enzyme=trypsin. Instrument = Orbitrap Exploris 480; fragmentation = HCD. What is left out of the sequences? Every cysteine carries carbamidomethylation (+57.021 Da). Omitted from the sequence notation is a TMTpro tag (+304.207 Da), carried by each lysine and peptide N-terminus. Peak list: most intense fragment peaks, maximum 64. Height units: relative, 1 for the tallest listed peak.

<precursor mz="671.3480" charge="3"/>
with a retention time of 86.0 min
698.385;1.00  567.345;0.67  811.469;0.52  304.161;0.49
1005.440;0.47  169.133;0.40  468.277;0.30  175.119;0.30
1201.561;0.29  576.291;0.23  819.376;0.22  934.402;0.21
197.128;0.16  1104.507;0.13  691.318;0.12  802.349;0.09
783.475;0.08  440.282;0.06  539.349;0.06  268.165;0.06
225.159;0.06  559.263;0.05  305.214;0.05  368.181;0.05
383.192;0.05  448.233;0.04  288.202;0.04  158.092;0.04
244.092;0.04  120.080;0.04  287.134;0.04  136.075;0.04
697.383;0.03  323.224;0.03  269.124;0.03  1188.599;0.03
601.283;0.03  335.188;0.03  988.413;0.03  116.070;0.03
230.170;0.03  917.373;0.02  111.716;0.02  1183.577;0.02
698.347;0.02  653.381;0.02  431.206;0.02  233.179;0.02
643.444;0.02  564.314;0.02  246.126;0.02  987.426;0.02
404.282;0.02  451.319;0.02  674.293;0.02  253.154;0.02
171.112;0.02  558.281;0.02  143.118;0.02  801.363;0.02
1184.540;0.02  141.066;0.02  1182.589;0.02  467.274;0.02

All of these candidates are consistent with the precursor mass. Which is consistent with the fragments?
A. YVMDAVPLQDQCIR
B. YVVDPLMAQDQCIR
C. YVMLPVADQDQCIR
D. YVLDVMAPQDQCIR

Answer: C
The matched b and y ions number 9 for A, 8 for B, 15 for C and 8 for D.

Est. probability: 99%
Annotated peaks:
b3+ 698.39
b2+ 567.35
b4+ 811.47
y8+ 1005.44
internal-PV-CO 169.13
b1+ 468.28
y1+ 175.12
y10+ 1201.56
y4+ 576.29
y6+ 819.38
y7+ 934.40
internal-PV 197.13
y9+ 1104.51
y5+ 691.32
y6-NH3+ 802.35
a4+ 783.48
a1+ 440.28
a2+ 539.35
internal-PVA 268.17
y4-NH3+ 559.26
intact tag 305.21
internal-PVAD 383.19
y3+ 448.23
y2+ 288.20
y1-NH3+ 158.09
internal-DQ 244.09
immonium Y 136.08
y10++ 601.28
y8-NH3+ 988.41
y7-NH3+ 917.37
y3-NH3+ 431.21
y8-H2O+ 987.43
y5-NH3+ 674.29
internal-VA 171.11
y4-H2O+ 558.28
internal-VA-CO 143.12
y6-H2O+ 801.36
y10-NH3+ 1184.54